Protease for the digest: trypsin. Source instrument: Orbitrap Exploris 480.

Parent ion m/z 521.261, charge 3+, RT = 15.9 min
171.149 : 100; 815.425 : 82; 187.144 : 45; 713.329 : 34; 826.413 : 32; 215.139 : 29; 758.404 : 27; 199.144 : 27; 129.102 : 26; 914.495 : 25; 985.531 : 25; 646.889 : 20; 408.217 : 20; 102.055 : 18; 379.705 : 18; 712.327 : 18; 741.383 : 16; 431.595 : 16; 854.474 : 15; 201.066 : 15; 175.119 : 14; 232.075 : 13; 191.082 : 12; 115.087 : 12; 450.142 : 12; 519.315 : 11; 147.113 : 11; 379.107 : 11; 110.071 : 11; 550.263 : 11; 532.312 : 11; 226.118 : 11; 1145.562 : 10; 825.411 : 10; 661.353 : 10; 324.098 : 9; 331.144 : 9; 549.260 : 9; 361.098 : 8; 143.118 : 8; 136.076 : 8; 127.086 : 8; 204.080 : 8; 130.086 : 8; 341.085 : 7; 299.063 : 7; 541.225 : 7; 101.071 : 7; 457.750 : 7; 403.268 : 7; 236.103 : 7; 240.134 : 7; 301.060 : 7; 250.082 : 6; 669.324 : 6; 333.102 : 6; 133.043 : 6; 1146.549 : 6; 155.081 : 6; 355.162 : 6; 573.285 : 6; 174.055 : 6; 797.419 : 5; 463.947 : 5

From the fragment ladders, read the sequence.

The precursor, m/z 521.261 with charge state 3+, has neutral mass 1560.761 Da.

Take water plus a proton (19.018) as the start and read the y series from the C-terminus:
y1 147.113: +128.095 = K
y3 403.268: +256.155 = a gap that could be K + Q
y4 532.312: +129.044 = E
y5 661.353: +129.041 = E
y6 758.404: +97.051 = P
y7 815.425: +57.021 = G
y8 914.495: +99.070 = V
y9 985.531: +71.036 = A
y10 1145.562: +160.031 = C(+57.02)
Delta mass, final y ion to intact peptide (MH+): 416.21 = a stretch that the mass alone does not identify

What the steps support is {416.21}C[Carbamidomethyl]AVGPEE{256.155}K; they leave the rest open.

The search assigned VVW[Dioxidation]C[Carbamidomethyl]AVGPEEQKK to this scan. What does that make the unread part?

The gap of 416.21 is VVW[Dioxidation], calculated 416.206.
The gap of 256.155 is QK, calculated 256.154.
Its calculated mass is 1560.761 Da, and the precursor gives 1560.761.

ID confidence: good, 90%
Peak labels: 101.071 immonium Q, 102.055 immonium E, 127.086 internal GP-CO, 129.102 y1-H2O, 130.086 y1-NH3, 133.043 immonium C(cam), 147.113 y1, 155.081 internal GP, 171.149 a2, 199.144 b2, 204.080 internal C[Carbamidomethyl]A-CO, 232.075 internal C[Carbamidomethyl]A, 331.144 internal C[Carbamidomethyl]AV, 379.107 internal W[Dioxidation]C[Carbamidomethyl], 379.705 y6^2, 403.268 y3, 408.217 y7^2, 450.142 internal W[Dioxidation]C[Carbamidomethyl]A, 457.750 y8^2, 532.312 y4, 573.285 y10^2, 661.353 y5, 741.383 y6-NH3, 758.404 y6, 797.419 y7-H2O, 815.425 y7, 914.495 y8, 985.531 y9, 1145.562 y10